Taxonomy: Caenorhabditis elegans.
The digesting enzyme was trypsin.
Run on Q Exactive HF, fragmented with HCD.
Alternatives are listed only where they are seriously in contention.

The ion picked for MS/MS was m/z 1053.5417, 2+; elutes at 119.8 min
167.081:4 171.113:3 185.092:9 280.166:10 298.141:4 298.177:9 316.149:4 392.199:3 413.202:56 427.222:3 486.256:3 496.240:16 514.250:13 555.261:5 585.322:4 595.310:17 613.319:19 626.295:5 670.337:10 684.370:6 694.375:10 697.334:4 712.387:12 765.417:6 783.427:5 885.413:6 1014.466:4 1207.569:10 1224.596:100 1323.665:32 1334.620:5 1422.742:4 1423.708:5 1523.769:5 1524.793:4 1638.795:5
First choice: AVPSLDTVVPLESTAAYNMK (0.99)
Formula: C93H152N22O31S
Calculated mass: 2105.0715 Da
Bonds covered: 12 of 19
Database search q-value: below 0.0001
Organism: Caenorhabditis elegans
Peak assignments: 1224.60 = y11, 413.20 = internal-PSLD, 1323.67 = y12, 613.32 = internal-PSLDTV, 514.25 = internal-PSLDT, 1207.57 = y11-NH3, 280.17 = internal-PSL-H2O, 185.09 = internal-PS, 298.18 = internal-PSL, 885.41 = y8, 765.42 = b8-H2O, 1638.80 = y15, 626.30 = y5, 1523.77 = y14, 555.26 = y4, 783.43 = b8, 1422.74 = y13, 697.33 = y6, 298.14 = internal-SLD-H2O, 1014.47 = y9, 167.08 = internal-PS-H2O, 316.15 = internal-SLD, 392.20 = y3, 427.22 = internal-PLES, 171.11 = b2